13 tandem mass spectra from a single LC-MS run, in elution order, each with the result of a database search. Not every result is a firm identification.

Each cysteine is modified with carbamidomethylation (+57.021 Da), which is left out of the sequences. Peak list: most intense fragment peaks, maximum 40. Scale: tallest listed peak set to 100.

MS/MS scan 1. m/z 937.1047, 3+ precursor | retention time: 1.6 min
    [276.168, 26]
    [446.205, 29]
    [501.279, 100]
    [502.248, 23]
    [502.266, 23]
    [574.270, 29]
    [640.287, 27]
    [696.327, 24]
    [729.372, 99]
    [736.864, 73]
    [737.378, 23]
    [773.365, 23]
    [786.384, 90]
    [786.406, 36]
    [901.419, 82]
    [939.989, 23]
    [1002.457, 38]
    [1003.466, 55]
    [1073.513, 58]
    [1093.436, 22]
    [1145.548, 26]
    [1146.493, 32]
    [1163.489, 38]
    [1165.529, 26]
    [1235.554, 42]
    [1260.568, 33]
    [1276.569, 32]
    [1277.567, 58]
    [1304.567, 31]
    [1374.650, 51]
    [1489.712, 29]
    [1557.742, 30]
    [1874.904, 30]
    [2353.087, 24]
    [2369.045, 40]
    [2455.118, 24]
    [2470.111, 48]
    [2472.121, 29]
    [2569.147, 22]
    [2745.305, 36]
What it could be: not identified

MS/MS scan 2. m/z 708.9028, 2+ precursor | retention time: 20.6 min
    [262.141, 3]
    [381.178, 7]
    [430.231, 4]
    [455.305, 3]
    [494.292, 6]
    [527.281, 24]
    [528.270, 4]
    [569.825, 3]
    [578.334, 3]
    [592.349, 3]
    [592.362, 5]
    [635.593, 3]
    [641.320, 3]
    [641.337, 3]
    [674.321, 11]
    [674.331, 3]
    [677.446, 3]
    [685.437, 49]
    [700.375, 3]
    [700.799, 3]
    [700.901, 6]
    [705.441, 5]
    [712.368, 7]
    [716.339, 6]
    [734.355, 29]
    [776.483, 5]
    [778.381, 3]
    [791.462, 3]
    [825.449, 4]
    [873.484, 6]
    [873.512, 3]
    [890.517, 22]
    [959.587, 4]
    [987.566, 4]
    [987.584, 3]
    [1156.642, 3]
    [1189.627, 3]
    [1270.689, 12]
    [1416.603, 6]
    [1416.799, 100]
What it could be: unassigned

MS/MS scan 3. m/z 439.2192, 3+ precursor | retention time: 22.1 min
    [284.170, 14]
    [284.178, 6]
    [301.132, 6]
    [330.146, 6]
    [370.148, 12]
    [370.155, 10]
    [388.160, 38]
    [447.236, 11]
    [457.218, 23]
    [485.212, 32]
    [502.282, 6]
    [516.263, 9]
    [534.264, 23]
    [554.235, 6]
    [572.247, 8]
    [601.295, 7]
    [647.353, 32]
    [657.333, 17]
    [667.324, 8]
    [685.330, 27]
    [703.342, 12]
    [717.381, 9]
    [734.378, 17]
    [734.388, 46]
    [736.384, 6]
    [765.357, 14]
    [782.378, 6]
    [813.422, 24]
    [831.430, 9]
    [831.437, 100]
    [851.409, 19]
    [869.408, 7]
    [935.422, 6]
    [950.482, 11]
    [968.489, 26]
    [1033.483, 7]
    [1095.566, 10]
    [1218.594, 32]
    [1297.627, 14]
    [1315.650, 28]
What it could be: no confident match

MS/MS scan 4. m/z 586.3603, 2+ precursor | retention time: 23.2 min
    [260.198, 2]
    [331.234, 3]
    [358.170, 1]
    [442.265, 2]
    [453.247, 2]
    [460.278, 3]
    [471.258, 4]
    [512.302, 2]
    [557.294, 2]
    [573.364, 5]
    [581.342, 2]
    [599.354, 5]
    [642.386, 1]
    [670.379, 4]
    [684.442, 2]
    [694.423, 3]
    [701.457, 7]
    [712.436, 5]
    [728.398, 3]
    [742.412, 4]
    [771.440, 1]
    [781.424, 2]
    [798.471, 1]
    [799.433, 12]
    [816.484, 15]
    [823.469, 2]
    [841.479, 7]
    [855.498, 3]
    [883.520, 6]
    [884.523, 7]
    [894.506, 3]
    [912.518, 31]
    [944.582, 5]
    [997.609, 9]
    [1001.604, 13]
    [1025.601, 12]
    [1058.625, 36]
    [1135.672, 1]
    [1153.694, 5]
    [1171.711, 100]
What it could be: unknown

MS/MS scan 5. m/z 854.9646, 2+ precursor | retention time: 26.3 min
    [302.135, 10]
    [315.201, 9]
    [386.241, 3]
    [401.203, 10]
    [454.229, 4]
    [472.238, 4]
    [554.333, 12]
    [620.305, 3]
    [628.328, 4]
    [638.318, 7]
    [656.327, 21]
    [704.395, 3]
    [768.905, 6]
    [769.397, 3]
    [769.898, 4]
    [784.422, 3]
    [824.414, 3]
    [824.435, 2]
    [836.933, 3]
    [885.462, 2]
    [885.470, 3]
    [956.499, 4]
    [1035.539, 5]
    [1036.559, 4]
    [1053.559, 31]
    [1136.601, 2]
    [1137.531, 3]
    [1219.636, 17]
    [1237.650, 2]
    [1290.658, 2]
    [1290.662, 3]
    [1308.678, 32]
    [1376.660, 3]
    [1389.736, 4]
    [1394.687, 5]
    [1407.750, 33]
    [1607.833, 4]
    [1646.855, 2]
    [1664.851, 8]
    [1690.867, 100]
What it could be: not identified

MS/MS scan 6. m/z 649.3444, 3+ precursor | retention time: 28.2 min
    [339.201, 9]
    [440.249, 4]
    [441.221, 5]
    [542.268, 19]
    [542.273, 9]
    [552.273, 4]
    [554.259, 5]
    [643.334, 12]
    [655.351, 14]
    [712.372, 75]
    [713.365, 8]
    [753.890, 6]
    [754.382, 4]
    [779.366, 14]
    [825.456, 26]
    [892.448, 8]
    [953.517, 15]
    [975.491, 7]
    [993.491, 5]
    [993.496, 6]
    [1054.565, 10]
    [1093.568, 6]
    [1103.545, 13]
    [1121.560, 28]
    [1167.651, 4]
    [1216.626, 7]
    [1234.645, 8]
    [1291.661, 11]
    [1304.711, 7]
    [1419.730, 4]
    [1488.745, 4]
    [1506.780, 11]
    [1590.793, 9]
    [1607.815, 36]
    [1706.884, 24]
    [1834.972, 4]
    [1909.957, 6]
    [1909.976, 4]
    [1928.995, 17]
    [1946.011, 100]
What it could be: no reliable match

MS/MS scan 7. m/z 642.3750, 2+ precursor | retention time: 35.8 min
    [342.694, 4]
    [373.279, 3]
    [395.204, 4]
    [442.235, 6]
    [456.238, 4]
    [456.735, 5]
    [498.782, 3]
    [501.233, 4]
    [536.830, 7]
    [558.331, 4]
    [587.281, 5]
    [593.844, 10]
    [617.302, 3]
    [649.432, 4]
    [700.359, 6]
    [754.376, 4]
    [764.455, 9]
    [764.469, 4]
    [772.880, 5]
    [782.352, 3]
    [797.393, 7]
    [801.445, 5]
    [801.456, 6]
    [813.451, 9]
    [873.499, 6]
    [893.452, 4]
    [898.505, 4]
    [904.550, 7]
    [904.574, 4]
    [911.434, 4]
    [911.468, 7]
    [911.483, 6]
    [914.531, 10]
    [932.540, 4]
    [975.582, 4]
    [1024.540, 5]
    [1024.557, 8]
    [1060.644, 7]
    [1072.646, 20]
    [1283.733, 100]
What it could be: not identified

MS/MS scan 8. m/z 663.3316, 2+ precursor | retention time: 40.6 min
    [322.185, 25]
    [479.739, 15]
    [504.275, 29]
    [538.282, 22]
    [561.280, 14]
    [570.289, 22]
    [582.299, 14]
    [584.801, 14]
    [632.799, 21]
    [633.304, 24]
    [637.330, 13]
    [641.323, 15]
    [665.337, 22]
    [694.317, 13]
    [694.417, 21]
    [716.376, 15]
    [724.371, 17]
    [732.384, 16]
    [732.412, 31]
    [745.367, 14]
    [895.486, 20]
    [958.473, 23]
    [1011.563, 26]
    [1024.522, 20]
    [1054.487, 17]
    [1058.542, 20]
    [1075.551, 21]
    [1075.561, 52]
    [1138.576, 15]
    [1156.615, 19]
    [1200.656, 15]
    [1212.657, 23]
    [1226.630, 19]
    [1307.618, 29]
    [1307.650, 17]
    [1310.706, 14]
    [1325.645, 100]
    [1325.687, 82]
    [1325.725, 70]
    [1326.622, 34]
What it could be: not identified

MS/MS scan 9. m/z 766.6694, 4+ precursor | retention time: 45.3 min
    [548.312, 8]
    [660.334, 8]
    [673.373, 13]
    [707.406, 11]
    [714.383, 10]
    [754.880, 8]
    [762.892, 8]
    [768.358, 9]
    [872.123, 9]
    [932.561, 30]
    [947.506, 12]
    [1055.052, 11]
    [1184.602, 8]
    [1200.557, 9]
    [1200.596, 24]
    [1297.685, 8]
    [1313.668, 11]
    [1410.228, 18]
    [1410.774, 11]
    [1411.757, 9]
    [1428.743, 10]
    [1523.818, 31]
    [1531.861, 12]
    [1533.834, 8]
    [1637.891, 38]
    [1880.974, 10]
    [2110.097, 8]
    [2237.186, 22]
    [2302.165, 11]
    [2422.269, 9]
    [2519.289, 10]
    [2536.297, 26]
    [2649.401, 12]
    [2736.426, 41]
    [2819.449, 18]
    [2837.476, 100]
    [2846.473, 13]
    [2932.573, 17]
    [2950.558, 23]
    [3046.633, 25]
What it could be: unidentified
Some peaks fit a peptide that may have been co-isolated: ILTSINNAKNINEINISDYPKGNYILK, 4+, precursor 766.43. Ions: y6 707.41, y8 932.56, y11 1297.69, y14 1637.89, y16 1880.97

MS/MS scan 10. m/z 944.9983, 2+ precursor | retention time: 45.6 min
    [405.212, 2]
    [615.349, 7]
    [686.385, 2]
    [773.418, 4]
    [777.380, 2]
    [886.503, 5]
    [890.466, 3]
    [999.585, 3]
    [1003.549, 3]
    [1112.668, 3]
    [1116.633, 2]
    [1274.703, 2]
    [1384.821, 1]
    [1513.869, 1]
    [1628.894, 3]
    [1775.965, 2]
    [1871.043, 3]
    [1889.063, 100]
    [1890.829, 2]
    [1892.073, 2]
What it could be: no confident match
Some peaks fit a peptide that may have been co-isolated: IFDESGKLILSAPLGSNK, 2+, precursor 945.02. Ions: y4 405.21, y6 615.35, y7 686.39, y8 773.42, b7 777.38, y9 886.50, b8 890.47, y10 999.59, b9 1003.55, y11 1112.67, b10 1116.63, b12 1274.70, y14 1384.82, b16 1628.89, y17 1775.97

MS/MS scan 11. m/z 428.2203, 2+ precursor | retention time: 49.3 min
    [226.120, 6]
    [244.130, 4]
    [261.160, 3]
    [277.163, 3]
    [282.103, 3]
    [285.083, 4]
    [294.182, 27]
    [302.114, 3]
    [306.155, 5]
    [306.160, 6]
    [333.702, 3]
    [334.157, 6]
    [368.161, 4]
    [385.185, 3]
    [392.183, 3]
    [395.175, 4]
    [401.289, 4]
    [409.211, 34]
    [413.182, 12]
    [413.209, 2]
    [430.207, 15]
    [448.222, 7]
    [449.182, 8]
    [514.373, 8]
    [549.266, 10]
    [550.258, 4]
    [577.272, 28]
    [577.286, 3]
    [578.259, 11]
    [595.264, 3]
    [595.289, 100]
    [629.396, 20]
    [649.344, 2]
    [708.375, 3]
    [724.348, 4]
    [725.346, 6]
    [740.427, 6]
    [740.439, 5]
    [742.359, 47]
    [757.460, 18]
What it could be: no confident match

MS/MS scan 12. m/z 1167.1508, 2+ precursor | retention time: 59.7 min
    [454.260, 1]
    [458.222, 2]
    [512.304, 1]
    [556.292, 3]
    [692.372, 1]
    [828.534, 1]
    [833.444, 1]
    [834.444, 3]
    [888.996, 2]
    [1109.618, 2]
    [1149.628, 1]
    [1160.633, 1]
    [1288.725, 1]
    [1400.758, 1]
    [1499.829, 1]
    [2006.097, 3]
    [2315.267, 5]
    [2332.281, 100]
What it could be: no reliable match

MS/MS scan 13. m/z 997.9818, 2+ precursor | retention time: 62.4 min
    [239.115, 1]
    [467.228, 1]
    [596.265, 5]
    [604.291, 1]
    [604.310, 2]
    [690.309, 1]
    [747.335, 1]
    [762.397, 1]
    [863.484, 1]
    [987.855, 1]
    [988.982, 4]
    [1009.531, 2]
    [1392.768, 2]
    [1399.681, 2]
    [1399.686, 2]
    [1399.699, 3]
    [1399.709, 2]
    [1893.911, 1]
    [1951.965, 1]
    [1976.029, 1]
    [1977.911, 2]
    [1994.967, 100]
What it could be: unknown

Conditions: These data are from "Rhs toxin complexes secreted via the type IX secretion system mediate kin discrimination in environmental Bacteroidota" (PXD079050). organism=Chryseobacterium nematophagum. Recorded for this sample: material: culture supernatant (secreted proteins); genotype: wild type; time: overnight culture; extract: TCA precipitation. Digestion of the proteins employed trypsin. Source instrument: timsTOF HT.